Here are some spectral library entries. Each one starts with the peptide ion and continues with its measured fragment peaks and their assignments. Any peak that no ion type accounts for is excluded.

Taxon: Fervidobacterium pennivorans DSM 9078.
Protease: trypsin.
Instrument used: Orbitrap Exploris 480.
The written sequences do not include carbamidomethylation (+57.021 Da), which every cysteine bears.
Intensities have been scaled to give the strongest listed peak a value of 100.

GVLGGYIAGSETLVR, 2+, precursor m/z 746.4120
129.102 21 a2
136.075 13 Imm-Y
157.097 14 b2
171.113 4 int(LG)
175.119 14 y1
228.134 7 int(LGG)
270.180 6 b3
278.113 9 int(GGY)
356.230 6 a5
384.220 4 b5
391.197 12 int(LGGY)
488.319 7 y4
519.292 11 a6
547.285 7 b6
704.393 7 y6
761.413 55 y7
832.450 100 y8
945.534 56 y9
1108.594 18 y10
1165.617 21 y11
1222.641 51 y12
1335.721 8 y13
How sure: 0.99

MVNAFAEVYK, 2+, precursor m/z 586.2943
120.081 18 Imm-F
129.102 30 y1-H2O
130.086 8 y1-NH3
136.076 15 Imm-Y
147.113 18 y1
186.087 7 int(NA)
203.121 100 a2
214.119 5 int(VN)
219.113 5 int(AF)
231.117 18 b2
310.176 15 y2
333.156 9 int(NAF)
345.155 9 b3
348.154 8 int(FAE)
404.191 5 int(NAFA)
409.246 7 y3
538.287 7 y4
609.323 14 y5
756.393 16 y6
827.429 14 y7
924.447 5 y8-NH3
941.471 32 y8
How sure: 0.99

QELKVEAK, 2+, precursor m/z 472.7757
129.103 100 y1-H2O
130.087 27 y1-NH3
147.113 40 y1
200.140 9 y2-H2O
218.151 57 y2
230.114 11 a2
240.099 14 b2-H2O
241.081 7 b2-NH3
242.187 9 int(LK)
258.109 9 b2
329.183 13 y3-H2O
344.225 6 y6(2+)
347.194 12 y3
353.180 6 b3-H2O
428.253 5 y4-H2O
446.262 23 y4
463.771 59 p-H2O(2+)
464.267 62 p-NH3(2+)
481.278 5 b4-H2O
574.358 16 y5
581.332 12 b5-NH3
687.442 21 y6
709.391 11 b6-H2O
710.377 13 b6-NH3
780.427 7 b7-H2O
781.418 6 b7-NH3
798.446 5 b7
816.484 7 y7
How sure: 0.99